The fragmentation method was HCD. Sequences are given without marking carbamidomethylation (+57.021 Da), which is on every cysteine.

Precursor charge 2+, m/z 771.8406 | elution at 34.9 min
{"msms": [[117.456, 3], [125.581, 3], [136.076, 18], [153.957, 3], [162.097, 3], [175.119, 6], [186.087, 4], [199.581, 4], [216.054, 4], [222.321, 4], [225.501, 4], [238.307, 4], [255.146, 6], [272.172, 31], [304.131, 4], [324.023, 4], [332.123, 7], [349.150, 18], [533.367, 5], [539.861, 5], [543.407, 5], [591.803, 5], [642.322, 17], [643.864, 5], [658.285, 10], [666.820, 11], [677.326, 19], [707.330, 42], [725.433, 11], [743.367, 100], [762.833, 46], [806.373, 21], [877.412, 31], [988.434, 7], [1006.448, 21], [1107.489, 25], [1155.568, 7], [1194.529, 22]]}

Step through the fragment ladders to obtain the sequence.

Precursor record: m/z 771.8406 | charge 2+ | neutral mass 1541.667 Da.

Take water plus a proton (19.018) as the start and read the y series from the C-terminus:
y1 175.119: +156.101 = R
y2 272.172: +97.053 = P
y? 677.326: +405.154 = a gap, not read here
y? 806.373: +129.047 = E
y? 877.412: +71.039 = A
y? 1006.448: +129.036 = E
y? 1107.489: +101.041 = T
y? 1194.529: +87.040 = S
Taking the last y ion from MH+ leaves 348.14 = a gap, not read here

The b series goes from the N-terminus, and its starting value is a proton (1.007):
b2 186.087: +185.080 = perhaps A + N, or G + Q (order unknown)
b3 349.150: +163.063 = Y

Reading, N- to C-terminus: [185.080]YSTEAE[405.154]PR (unresolved stretches are given as masses).

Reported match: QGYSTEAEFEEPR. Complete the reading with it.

QG weighs 185.080, for the gap of 185.080.
FEE weighs 405.154, for the gap of 405.154.
Whole peptide: calculated 1541.663 Da, measured 1541.667.

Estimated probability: 0.99
Annotated peaks:
mz,ion
136.076,imm Y
175.119,y1
186.087,b2
255.146,y2-NH3
272.172,y2
332.123,b3-NH3
349.150,b3
677.326,y5
762.833,p-H2O²⁺
806.373,y6
877.412,y7
988.434,y8-H2O
1006.448,y8
1107.489,y9
1194.529,y10